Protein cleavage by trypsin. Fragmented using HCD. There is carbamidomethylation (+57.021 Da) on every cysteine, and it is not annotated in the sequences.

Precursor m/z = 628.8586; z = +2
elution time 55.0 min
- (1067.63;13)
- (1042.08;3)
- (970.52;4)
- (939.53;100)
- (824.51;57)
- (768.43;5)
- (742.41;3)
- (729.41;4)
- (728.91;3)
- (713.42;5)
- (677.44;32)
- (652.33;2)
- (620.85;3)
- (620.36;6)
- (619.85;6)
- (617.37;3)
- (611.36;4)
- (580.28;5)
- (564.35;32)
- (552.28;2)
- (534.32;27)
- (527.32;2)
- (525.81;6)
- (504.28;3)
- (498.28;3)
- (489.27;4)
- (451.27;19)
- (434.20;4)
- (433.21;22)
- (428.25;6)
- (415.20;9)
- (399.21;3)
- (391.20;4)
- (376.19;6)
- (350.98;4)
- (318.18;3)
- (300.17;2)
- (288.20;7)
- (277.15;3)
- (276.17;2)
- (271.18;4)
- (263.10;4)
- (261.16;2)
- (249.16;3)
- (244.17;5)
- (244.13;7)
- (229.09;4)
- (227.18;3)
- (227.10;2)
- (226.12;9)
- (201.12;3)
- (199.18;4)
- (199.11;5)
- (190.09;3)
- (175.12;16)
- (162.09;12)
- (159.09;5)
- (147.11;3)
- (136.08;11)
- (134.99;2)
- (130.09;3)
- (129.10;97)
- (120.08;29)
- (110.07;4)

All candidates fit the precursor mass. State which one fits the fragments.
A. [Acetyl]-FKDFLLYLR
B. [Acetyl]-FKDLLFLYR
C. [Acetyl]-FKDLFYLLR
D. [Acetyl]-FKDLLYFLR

A, sequence [Acetyl]-FKDFLLYLR.

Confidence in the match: 99%
Ions assigned: immonium F = 120.08, immonium Y = 136.08, a1 = 162.09, y1 = 175.12, b1 = 190.09, internal LL-CO = 199.18, internal LL = 227.18, internal KD = 244.13, internal LY-CO = 249.16, internal FL = 261.16, internal DF = 263.10, y2-NH3 = 271.18, internal LY = 277.15, y2 = 288.20, b2-H2O = 300.17, b2 = 318.18, internal DFL = 376.19, internal KDF = 391.20, b3-H2O = 415.20, b3 = 433.21, y3 = 451.27, internal DFLL = 489.27, internal KDFL = 504.28, y8-NH3++ = 525.81, y8++ = 534.32, a4 = 552.28, y4 = 564.35, b4 = 580.28, parent-H2O++ = 619.85, parent-H2O++ isotope = 620.36, y5 = 677.44, y6 = 824.51, y7 = 939.53, y8 = 1067.63